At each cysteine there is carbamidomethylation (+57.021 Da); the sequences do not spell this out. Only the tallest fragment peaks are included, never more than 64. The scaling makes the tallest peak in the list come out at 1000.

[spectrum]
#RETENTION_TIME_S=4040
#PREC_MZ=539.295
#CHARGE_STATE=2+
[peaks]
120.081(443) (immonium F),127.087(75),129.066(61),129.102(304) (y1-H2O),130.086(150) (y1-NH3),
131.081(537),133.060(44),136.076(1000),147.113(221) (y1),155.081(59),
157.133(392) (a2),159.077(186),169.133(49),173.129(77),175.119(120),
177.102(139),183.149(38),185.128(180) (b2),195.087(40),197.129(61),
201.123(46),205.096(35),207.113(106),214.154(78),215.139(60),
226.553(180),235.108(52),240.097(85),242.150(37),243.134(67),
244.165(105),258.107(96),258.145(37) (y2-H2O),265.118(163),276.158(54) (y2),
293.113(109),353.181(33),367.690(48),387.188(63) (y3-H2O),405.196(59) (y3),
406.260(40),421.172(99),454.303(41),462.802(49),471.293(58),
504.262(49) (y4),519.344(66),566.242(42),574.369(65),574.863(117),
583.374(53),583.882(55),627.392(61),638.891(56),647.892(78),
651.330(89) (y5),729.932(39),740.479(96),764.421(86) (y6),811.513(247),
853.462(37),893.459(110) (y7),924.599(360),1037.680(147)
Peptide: ALELFVEEK
ID confidence: high, 99%
Other possibilities: n/a
Mods: none; Elemental formula: C50H80N10O16; Calculated monoisotopic mass: 1076.5754 Da; Intensity explained: 29%; Backbone bonds with an ion: 7 of 8; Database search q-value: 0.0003; Protein's organism: Fervidobacterium pennivorans; Precursor neutral mass: 1076.575 Da
Apparently also in the isolation window: SAYEQILALRPAGVK (3+), giving 159.077 -> b2, 471.293 -> y5, 627.392 -> y6, 740.479 -> y7, 811.513 -> y8, 924.599 -> y9, 1037.680 -> y10

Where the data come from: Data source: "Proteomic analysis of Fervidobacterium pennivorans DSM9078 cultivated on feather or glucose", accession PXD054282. Sample: Fervidobacterium pennivorans DSM 9078. Recorded for this sample: strain: DSM 9078; genome: CP003260. Digestion protease: trypsin. Instrument for these spectra: Orbitrap Exploris 480.